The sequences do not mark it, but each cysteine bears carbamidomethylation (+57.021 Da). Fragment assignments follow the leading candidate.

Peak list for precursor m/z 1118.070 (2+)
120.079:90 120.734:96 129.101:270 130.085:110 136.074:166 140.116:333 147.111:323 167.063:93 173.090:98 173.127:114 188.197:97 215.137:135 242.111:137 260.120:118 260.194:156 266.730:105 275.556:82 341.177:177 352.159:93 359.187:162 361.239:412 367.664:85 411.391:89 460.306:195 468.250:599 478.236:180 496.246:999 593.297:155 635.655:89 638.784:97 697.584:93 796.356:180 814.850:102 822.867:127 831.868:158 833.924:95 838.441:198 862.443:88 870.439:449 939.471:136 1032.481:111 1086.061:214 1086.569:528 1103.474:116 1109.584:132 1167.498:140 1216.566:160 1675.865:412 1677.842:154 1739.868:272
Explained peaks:
147.111,y1 +K
260.194,y2 +L
361.239,y3 +T
460.306,y4 +V
1739.868,y15
870.439,y15^2
173.090,b2 +TA
260.120,b3 +S
359.187,b4 +V
496.246,b5 +H
593.297,b6 +P
638.784,b11^2
796.356,b14^2 +ISD
831.868,b15^2 +A
129.101,y1-18
130.085,y1-17
1675.865,y15-64
838.441,y15-64^2
242.111,b3-18
341.177,b4-18
478.236,b5-18
822.867,b15-18^2
468.250,a5
1086.061,p-64^2
215.137,int TL
120.079,F immonium
136.074,Y immonium
1086.569,p-64^2 iso1
Peptide candidates:
* TASVHPPYFEM[Oxidation]ISDAIVTLK 99%
Elemental formula: C102H159N23O31S | Intensity explained: 73% | Backbone bonds with an ion: 12 of 19 | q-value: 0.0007 | Observed mass: 2234.125 Da

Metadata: The study identifies Nicotiana benthamiana proteins that bind RNA fragments or signal sequences involved in selective small-RNA accumulation. RNA baits were used to trap interacting proteins, which were then identified by LC-MS/MS. Sample conditions: organism: Nicotiana benthamiana. The proteins had been digested by trypsin. Fragmentation: HCD; instrument: Orbitrap Exploris 480.